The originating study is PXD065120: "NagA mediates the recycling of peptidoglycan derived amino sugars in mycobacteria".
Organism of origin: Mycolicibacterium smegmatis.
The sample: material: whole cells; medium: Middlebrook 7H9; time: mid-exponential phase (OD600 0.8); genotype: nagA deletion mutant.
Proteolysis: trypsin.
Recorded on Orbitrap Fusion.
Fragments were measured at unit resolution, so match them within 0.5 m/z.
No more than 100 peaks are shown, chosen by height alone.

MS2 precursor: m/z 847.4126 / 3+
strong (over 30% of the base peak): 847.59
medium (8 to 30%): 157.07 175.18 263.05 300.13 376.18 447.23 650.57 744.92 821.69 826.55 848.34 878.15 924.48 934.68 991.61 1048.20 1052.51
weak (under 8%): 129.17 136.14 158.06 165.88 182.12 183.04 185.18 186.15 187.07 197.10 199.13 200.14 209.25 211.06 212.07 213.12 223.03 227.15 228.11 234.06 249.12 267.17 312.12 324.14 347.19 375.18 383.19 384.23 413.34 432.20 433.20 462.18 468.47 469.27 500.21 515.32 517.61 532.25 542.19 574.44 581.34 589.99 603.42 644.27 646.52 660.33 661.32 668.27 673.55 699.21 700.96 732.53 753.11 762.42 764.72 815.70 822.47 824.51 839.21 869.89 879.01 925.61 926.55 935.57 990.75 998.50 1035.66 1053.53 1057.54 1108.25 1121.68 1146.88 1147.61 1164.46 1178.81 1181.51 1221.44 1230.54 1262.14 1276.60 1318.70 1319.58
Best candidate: ALDM[Oxidation]LLILHADHEQNC[Carbamidomethyl]STSTVR (secure, 99%)
Modified residues: oxidation on M4 and carbamidomethylation on C16; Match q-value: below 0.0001; Protein's organism: Mycolicibacterium smegmatis
Peak identities: y14(2+) 821.69, y15(2+) 878.15, y16(2+) 934.68, b3 300.13, y1-H2O or a2 157.07, y1 175.18, b4 447.23, y8 924.48, y6 650.57, y9 1052.51, b13(2+) 744.92, b2 185.18, y4 462.18, y9 isotope 1053.53, y13(2+) 753.11, y20(2+) 1178.81, y8 isotope 925.61, b6 673.55, y10 1181.51, y3 375.18, y11 1318.70